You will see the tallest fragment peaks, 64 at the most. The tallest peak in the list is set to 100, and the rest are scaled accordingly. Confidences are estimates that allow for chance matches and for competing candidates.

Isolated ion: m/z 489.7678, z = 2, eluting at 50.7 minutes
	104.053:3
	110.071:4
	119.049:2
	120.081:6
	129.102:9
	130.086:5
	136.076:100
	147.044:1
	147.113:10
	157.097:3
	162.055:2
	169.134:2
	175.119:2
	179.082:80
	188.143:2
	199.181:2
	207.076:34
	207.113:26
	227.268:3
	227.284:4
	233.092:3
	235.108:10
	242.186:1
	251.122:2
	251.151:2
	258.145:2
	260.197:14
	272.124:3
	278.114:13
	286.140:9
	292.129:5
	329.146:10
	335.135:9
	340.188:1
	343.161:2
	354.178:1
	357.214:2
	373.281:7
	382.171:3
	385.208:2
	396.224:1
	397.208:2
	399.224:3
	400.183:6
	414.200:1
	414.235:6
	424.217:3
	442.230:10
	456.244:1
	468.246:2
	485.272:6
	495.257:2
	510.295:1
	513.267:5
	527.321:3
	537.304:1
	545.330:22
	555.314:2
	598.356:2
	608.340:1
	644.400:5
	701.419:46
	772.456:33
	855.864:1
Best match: [+43.0058]-YAGVGDIIK, 0.85 or another sequence or form, 0.15
Modifications: carbamylation on the N-terminus
Monoisotopic mass: 977.5182 Da
Error: +2.9 ppm
Matched intensity: 74%
Order not fixed by the main ion series: G5-D6
Identified fragments: y1-H2O = 129.102, y1-NH3 = 130.086, Y immonium = 136.076, y1 = 147.113, internal GV = 157.097, a1 = 179.082, b1 = 207.076, y2-H2O = 242.186, y2 = 260.197, internal VGD = 272.124, b2 = 278.114, internal GDI = 286.140, internal GVGD = 329.146, b3 = 335.135, y3 = 373.281, internal VGDI = 385.208, internal GDII = 399.224, y5-H2O = 527.321, y5 = 545.330, y6 = 644.400, y7 = 701.419, y8 = 772.456

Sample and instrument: Digestion protease: trypsin. MS2 fragmentation method: HCD.